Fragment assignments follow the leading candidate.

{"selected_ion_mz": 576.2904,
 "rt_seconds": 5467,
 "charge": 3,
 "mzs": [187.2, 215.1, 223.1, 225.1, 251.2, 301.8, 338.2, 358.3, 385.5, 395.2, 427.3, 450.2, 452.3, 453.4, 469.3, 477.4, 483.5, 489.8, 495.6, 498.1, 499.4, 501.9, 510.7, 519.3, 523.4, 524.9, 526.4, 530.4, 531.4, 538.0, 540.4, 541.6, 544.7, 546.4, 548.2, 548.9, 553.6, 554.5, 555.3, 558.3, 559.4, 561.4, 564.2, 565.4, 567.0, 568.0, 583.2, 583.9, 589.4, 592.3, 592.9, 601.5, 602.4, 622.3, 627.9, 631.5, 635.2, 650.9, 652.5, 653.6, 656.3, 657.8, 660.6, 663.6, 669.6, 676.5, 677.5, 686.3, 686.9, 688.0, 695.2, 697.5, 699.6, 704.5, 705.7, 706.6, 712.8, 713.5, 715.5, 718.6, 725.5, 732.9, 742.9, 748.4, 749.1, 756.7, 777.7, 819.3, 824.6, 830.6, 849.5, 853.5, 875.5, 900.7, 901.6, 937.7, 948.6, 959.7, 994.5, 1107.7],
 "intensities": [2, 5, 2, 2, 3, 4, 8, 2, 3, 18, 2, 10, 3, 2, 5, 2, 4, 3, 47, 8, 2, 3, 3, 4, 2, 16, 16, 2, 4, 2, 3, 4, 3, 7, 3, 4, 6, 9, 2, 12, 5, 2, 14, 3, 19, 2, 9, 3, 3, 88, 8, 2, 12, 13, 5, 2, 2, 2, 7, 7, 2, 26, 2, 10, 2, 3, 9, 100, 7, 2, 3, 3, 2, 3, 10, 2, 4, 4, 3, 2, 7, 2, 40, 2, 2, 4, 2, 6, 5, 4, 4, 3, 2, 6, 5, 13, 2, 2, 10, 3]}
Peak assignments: 531.4 y4, 602.4 y5 +A, 715.5 y6 +I, 830.6 y7 +D, 592.3 y10++ +SHE, 657.8 y11++ +M, 686.3 y12++ +G, 742.9 y13++ +L, 495.6 y13+++, 583.2 y10-H2O++, 677.5 y12-H2O++, 338.2 b3-H2O, 526.4 b5-H2O, 994.5 b9-H2O, 554.5 b10-H2O++, 395.2 b4-H2O or y10+++
Possible peptides:
- ELLGMSHEDIAQTFK[Label:13C(6)15N(2)] 0.99
Molecular formula: C69[13C]6H119N17[15N]2O25S
Calculated monoisotopic mass: 1725.8487 Da
Bonds covered: 8 of 14
Measured neutral mass: 1725.849 Da

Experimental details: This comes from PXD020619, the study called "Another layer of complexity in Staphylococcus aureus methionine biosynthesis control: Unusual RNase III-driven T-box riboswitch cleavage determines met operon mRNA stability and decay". Taxonomy: Staphylococcus aureus subsp. aureus str. Newman. The protease here was trypsin. Fragmentation: CID. MS2 resolution: low (0.5 m/z tolerance).